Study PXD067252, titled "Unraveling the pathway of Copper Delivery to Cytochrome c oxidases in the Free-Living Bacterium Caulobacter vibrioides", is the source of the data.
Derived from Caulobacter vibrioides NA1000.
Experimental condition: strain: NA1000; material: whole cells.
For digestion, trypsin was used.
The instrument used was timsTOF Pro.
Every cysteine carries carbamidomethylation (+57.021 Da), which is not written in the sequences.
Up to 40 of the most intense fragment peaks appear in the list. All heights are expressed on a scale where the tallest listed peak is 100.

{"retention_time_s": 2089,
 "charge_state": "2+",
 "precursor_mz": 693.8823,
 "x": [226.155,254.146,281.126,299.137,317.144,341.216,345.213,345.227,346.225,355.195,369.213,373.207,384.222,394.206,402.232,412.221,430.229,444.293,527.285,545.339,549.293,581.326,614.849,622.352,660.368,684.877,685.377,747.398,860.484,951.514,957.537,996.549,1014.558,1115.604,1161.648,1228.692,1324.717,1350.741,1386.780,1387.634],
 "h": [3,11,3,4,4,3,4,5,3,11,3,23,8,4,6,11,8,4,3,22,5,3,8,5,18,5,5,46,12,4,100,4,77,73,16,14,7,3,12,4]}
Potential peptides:
* GTITGPLSDTVAVR	0.99
Mods: none; Theoretical neutral mass: 1385.7514 Da; Protein's organism: Caulobacter vibrioides; Observed mass: 1385.750 Da; Residues the ladder does not order: G1-T2, A12-R14
Matched peaks: 957.54 -> y9; 1014.56 -> y10; 1115.60 -> y11; 747.40 -> y7; 373.21 -> b4; 545.34 -> y5; 660.37 -> y6; 1228.69 -> y12; 860.48 -> y8; 412.22 -> b5-H2O; 355.20 -> b4-H2O; 430.23 -> b5; 614.85 -> y12++; 402.23 -> a5; 622.35 -> b7-H2O; 685.38 -> parent-H2O++ M+1; 684.88 -> parent-H2O++; 345.23 -> y3; 996.55 -> y10-H2O; 345.21 -> a4; 444.29 -> y4; 369.21 -> int. ITGP; 527.29 -> b6